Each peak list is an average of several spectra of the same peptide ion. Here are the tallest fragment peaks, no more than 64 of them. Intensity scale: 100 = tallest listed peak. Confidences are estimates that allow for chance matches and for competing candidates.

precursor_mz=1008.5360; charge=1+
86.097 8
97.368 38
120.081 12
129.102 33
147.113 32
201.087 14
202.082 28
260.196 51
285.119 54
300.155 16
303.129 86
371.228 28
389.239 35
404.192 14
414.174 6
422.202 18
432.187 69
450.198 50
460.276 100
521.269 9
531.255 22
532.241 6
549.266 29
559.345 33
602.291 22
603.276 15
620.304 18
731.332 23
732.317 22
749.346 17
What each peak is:
147.113 → y1 +K
260.196 → y2 +L
389.239 → y3 +E
460.276 → y4 +A
559.345 → y5 +V
202.082 → b2 +SN
303.129 → b3 +T
450.198 → b4 +F
549.266 → b5 +V
620.304 → b6 +A
749.346 → b7 +E
129.102 → y1-H2O
371.228 → y3-H2O
432.187 → b4-H2O
531.255 → b5-H2O
532.241 → b5-NH3
602.291 → b6-H2O
603.276 → b6-NH3
731.332 → b7-H2O
732.317 → b7-NH3
422.202 → a4
521.269 → a5
201.087 → int AE
300.155 → int VAE
86.097 → immonium L/I
120.081 → immonium F
Best candidate: SNTFVAELK
Probability correct: 99%
Competing matches: none
Modifications: none | Elemental formula: C45H73N11O15 | Monoisotopic mass: 1007.5288 Da | Intensity explained: 88% | Bonds covered: 7 of 8 | Protein match: Malate dehydrogenase (mdh, P61889) | Position in protein: 154-162 | Organism: Escherichia coli

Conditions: Origin (species): Escherichia coli. Fragmentation was carried out by HCD.